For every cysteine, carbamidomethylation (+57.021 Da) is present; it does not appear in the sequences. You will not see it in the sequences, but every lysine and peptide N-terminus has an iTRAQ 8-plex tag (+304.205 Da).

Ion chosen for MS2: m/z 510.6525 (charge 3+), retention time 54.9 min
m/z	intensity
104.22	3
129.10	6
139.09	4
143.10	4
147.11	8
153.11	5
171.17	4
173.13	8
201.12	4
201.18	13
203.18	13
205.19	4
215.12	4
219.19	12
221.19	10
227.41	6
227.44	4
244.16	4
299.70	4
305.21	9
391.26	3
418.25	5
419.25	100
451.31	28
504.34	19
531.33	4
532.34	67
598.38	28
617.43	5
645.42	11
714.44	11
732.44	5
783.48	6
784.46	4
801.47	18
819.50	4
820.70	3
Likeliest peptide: NILSSLFK [99%]
Mods: only the fixed ones
Formula: C57[13C]14H120N16[15N]2O18
Mass error: -5.3 ppm
Backbone bonds with an ion: 7 of 7
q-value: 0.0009
Measured neutral mass: 1528.936 Da
Order taken from the database: none
Matched peaks: int LS-CO at 173.13, int LS at 201.12, y2^2 at 299.70, intact tag at 305.21, a1 at 391.26, b1 at 419.25, y1 at 451.31, a2 at 504.34, b2 at 532.34, y2 at 598.38, a3 at 617.43, b3 at 645.42, b4-H2O at 714.44, b4 at 732.44, b5-H2O at 801.47, b5 at 819.50

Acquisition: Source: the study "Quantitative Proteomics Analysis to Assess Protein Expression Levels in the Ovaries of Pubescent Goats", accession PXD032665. The biological material was derived from Capra hircus. Recorded for this sample: strain: Anhui white goat; material: ovary; itraq mix: prepubertal and pubertal ovaries. Proteins were subjected to digestion with trypsin. Measurements were performed with Q Exactive HF as the instrument.